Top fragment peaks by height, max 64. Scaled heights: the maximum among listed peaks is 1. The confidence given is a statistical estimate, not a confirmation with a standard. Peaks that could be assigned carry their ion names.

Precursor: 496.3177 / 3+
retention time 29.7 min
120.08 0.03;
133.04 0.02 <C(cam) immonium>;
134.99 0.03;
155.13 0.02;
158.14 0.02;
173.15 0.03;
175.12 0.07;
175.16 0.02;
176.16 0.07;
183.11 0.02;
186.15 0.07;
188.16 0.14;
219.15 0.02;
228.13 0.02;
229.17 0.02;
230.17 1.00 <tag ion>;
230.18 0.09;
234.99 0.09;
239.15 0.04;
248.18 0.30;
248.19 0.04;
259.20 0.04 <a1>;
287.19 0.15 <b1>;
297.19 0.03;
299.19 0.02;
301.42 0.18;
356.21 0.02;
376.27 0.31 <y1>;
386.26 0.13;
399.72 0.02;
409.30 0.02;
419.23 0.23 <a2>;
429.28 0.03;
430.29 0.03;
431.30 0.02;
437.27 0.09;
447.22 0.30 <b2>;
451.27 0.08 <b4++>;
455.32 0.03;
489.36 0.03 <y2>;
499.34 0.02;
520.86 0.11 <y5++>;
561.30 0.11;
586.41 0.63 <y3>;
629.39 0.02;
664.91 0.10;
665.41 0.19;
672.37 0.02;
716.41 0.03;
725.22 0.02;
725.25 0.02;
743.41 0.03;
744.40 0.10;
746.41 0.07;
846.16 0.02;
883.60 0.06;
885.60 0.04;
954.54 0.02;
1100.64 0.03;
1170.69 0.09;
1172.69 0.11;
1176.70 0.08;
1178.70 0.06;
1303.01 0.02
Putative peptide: [+229.1629]-GC[+57.0215]PK[+229.1629]PIK[+229.1629]
Certainty: fairly confident
Not ruled out: -
Modified residues: a TMT 6/10/11-plex tag on the N-terminus, carbamidomethylation on C2, a TMT 6/10/11-plex tag on K4 and a TMT 6/10/11-plex tag on K7
Molecular formula: C59[13C]12H122N13[15N]3O15S
Calculated mass: 1485.9310 Da
Precursor mass error: +0.2 ppm
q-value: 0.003
Taxon: Mus musculus
Order taken from the database: P3-K4

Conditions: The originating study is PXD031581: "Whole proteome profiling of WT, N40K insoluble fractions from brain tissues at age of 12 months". The sample comes from Mus musculus. Experimental condition: run type: fraction series; material: hippocampus; time: 12 months of age; extract: RIPA-insoluble fraction (8 M urea, 2% SDS); tmt mix: wild type and N40K transgenic; fraction: 25. The digest was prepared with trypsin. Note that the data were acquired on Q Exactive HF with HCD fragmentation.